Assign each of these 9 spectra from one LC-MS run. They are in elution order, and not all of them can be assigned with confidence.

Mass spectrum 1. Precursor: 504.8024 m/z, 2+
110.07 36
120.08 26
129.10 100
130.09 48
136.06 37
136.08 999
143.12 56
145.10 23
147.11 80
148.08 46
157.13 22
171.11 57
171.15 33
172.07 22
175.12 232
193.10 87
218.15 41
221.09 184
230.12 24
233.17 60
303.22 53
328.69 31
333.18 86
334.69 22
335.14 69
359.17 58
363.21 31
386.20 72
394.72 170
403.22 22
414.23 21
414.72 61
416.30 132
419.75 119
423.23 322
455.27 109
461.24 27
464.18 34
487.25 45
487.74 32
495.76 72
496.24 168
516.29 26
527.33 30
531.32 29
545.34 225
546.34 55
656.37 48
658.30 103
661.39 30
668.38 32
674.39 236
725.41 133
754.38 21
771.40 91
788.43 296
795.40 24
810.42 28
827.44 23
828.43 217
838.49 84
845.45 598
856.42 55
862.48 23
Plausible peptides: none found

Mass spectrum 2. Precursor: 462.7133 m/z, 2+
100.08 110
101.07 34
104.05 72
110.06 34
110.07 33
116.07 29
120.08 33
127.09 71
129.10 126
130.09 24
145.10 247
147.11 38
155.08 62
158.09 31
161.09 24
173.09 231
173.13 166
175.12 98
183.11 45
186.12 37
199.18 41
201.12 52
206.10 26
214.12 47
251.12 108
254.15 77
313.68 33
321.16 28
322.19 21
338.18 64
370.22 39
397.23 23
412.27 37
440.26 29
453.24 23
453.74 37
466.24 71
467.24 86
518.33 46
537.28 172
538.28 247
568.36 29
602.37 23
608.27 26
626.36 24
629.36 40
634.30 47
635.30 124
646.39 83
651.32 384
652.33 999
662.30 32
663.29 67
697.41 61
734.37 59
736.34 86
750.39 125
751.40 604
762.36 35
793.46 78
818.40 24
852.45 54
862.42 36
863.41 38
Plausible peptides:
- STGAGNDFR, 0.40
- something unlisted, 0.60
Interpreted peaks: imm. F = 120.08, y1-NH3 = 158.09, a2 = 161.09, y1 = 175.12, y2 = 322.19, y5 = 608.27, y6-NH3 = 662.30, y7 = 736.34

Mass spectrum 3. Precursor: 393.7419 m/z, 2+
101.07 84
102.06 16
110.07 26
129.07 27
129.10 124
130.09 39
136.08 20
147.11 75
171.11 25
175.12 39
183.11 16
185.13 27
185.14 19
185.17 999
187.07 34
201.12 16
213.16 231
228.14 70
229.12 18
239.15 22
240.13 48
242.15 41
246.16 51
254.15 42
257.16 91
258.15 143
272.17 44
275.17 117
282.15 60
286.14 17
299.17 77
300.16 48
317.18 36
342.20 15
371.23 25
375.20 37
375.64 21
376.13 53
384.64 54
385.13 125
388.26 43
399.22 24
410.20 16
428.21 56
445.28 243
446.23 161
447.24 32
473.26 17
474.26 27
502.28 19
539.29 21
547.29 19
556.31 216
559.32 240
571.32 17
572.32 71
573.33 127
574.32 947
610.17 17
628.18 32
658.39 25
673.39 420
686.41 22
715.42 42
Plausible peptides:
- LVEGLQK, 0.95
Interpreted peaks: imm. Q = 101.07, imm. E = 102.06, y1-H2O = 129.10, y1-NH3 = 130.09, y1 = 147.11, int GL = 171.11, a2 = 185.17, int EG = 187.07, b2 = 213.16, int LQ = 242.15, y2-H2O = 257.16, y2-NH3 = 258.15, y2 = 275.17, int EGL-H2O = 282.15, int VEG = 286.14, int GLQ = 299.17, int EGL = 300.16, b3 = 342.20, y3-NH3 = 371.23, y3 = 388.26, b4 = 399.22, y4 = 445.28, y5-H2O = 556.31, y5 = 574.32, y6 = 673.39
Looks chimeric with: AGVLAEAR, charge 2, m/z 393.73; its peaks: b2 = 129.07, y1 = 175.12, b3 = 228.14, y2 = 246.16, y3 = 375.20, y5 = 559.32, y6 = 658.39, y7 = 715.42

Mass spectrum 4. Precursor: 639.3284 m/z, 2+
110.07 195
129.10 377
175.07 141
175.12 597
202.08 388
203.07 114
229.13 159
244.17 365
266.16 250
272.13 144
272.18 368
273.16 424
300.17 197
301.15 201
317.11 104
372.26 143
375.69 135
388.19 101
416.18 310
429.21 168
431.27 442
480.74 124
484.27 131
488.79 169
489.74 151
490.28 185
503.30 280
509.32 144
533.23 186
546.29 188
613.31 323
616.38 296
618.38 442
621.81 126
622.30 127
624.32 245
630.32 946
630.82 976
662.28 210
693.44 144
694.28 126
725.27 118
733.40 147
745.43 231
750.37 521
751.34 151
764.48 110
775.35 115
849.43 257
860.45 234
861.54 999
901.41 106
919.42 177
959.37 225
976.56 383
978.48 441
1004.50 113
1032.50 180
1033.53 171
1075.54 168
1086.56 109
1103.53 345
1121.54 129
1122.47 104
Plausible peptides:
- WLEVHETAHR, 0.95
Interpreted peaks: imm. H = 110.07, y1 = 175.12, a2 = 272.18, b2 = 300.17, y6^2 = 375.69, b3 = 429.21, y8-H2O^2 = 480.74, y4 = 484.27, y8^2 = 489.74, y9^2 = 546.29, y5 = 613.31, precursor-H2O^2 = 630.32, precursor-NH3^2 = 630.82, y6 = 750.37, y7 = 849.43, y8 = 978.48, a9 = 1075.54, b9 = 1103.53

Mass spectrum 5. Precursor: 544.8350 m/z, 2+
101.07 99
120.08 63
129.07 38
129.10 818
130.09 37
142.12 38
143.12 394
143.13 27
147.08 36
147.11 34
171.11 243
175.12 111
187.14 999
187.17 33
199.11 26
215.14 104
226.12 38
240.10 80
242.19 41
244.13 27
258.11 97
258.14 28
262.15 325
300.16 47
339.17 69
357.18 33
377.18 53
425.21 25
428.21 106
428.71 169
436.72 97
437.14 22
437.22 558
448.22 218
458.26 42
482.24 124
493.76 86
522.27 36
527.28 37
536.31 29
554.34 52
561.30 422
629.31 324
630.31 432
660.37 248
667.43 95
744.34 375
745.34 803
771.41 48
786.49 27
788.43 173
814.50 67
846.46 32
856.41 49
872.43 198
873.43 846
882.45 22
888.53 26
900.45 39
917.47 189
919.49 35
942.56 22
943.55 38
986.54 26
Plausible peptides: unknown
Part of the spectrum fits: TIKDFGSYR, charge 2, m/z 543.79; its peaks: b2 = 215.14, b4 = 458.26, y4 = 482.24, y5 = 629.31, y6 = 744.34, y7 = 872.43

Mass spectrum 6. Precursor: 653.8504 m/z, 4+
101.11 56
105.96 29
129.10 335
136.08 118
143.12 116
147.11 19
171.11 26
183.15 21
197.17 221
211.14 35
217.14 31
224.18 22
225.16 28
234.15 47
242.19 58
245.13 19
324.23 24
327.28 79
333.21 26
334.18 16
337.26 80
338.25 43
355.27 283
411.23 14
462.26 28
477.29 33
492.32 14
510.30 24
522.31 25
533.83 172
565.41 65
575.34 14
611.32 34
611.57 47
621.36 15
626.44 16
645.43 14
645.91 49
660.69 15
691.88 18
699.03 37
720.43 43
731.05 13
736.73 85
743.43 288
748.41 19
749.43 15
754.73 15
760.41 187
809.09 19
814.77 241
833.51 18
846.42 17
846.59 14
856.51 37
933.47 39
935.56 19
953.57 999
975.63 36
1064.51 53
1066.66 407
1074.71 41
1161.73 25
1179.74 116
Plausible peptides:
- GLYALDRAEQLHRPQDNIFVTR, 0.90
Interpreted peaks: imm. Y = 136.08, a2 = 143.12, b2 = 171.11, b3 = 334.18, y4 = 522.31, y20^4 = 611.32, y20^4 iso1 = 611.57, y16^3 = 660.69, y11^2 = 691.88, y17^3 = 699.03, y18^3 = 736.73, y12^2 = 748.41, y6 = 749.43, y19^3 = 760.41, y20^3 = 814.77
Looks chimeric with: KILPIPAIEVSK, charge 2, m/z 654.42; its peaks: y1 = 147.11, y2 = 234.15, b2 = 242.19, y3 = 333.21, b3 = 355.27, y4 = 462.26, b5 = 565.41, y5 = 575.34, y7 = 743.43, y8 = 856.51, y9 = 953.57, b9 = 975.63, y10 = 1066.66, b11 = 1161.73, y11 = 1179.74

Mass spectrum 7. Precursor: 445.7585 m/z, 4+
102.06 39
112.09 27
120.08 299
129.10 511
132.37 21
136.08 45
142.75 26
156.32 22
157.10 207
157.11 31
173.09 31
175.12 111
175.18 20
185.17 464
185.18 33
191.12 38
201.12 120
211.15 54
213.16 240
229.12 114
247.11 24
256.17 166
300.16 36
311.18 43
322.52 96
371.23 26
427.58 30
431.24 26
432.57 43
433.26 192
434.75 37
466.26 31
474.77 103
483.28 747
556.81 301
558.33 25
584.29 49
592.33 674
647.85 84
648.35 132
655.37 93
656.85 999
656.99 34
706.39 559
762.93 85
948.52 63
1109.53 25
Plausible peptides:
- GVVLVEAFPGRPVHFR, 0.99
Interpreted peaks: imm. E = 102.06, imm. R-NH3 = 112.09, imm. F = 120.08, a2 = 129.10, b2 = 157.10, y1 = 175.12, int VL-CO = 185.17, int VE-CO = 201.12, int VL = 213.16, int VE = 229.12, b3 = 256.17, int VEA = 300.16, int PGR = 311.18, y8^3 = 322.52, y7^2 = 434.75, y8-NH3^2 = 474.77, y8^2 = 483.28, y9^2 = 556.81, y10^2 = 592.33, y11-H2O^2 = 647.85, y11-H2O^2 iso1 = 648.35, y5 = 655.37, y11^2 = 656.85, y12^2 = 706.39, y13^2 = 762.93, y8-NH3 = 948.52

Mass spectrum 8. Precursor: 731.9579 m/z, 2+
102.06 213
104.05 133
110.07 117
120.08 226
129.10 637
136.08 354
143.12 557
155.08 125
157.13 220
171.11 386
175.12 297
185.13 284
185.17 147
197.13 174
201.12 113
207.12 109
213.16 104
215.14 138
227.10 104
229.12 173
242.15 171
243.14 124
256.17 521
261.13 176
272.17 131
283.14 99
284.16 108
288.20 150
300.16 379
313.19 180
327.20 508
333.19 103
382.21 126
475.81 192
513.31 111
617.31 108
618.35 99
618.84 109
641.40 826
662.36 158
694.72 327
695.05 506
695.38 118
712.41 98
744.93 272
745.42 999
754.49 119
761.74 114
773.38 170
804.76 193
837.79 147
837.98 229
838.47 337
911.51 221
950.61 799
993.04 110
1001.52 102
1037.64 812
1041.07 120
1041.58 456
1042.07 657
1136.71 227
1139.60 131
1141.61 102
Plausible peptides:
- AIAAVSPVIPANVLK, 0.98
Interpreted peaks: y1-H2O = 129.10, a2 = 157.13, b2 = 185.13, int AAV = 242.15, b3 = 256.17, int PAN = 283.14, int VSP = 284.16, b4 = 327.20, int PANV = 382.21, y9^2 = 475.81, b6 = 513.31, y6 = 641.40, y7 = 754.49, y9 = 950.61, y10 = 1037.64, y11 = 1136.71

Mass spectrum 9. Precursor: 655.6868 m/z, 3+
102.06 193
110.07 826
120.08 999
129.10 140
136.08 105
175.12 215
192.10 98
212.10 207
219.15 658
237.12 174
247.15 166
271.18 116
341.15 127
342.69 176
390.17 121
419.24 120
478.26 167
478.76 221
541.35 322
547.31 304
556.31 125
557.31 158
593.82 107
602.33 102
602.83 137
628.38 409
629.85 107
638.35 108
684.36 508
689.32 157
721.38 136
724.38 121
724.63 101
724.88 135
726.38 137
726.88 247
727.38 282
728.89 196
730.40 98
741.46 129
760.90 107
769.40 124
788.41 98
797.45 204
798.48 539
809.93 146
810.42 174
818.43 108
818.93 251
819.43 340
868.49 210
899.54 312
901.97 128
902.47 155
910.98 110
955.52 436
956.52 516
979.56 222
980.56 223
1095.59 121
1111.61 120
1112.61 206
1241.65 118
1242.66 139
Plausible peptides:
- YTPEYVAEITGISPGVIR, 0.90
Interpreted peaks: imm. E = 102.06, imm. Y = 136.08, y1 = 175.12, a2 = 237.12, y5^2 = 271.18, y5 = 541.35, y6 = 628.38, y7 = 741.46, y9 = 899.54

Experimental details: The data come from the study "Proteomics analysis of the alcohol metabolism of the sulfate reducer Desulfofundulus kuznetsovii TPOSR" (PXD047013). The origin of the sample is Desulfofundulus sp. TPOSR. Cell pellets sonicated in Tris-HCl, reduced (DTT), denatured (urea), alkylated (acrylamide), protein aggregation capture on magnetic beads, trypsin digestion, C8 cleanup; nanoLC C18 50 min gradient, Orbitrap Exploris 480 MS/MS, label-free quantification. Conditions of this sample: strain: TPOSR (DSM 110707); genome: GCF_011393055.1; material: cells; treatment: lactate (20 mM) as electron donor; time: mid-exponential phase. The proteins underwent trypsin digestion. Fragment spectra were generated by HCD and measured on Orbitrap Exploris 480.